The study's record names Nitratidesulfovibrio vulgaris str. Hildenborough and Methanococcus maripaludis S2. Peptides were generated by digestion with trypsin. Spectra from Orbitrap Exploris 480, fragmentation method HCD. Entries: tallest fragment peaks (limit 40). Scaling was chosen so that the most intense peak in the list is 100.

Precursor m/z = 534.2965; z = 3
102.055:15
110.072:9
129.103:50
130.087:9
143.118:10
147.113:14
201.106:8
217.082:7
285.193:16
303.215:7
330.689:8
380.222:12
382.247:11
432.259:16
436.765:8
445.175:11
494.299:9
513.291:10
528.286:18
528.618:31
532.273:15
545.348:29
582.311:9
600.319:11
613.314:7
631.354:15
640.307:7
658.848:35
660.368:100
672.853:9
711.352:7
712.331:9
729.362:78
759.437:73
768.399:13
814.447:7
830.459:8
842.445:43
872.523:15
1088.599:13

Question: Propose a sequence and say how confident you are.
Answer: KGVPMSEIVDIERK
Estimated probability: 99%
Alternative assignments: none close

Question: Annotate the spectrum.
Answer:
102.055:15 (E immonium)
110.072:9 (?)
129.103:50 (y(1)-H2O)
130.087:9 (y(1)-NH3)
143.118:10 (?)
147.113:14 (y(1))
201.106:8 (?)
217.082:7 (SE internal)
285.193:16 (b(3))
303.215:7 (y(2))
330.689:8 (y(5)++)
380.222:12 (y(6)++)
382.247:11 (b(4))
432.259:16 (y(3))
436.765:8 (y(7)++)
445.175:11 (PMSE internal)
494.299:9 (?)
513.291:10 (b(5))
528.286:18 (?)
528.618:31 (precursor-NH3+++)
532.273:15 (?)
545.348:29 (y(4))
582.311:9 (b(6)-H2O)
600.319:11 (b(6))
613.314:7 (?)
631.354:15 (?)
640.307:7 (?)
658.848:35 (y(11)++)
660.368:100 (y(5))
672.853:9 (?)
711.352:7 (b(7)-H2O)
712.331:9 (b(7)-NH3)
729.362:78 (b(7))
759.437:73 (y(6))
768.399:13 (?)
814.447:7 (a(8))
830.459:8 (?)
842.445:43 (b(8))
872.523:15 (y(7))
1088.599:13 (y(9))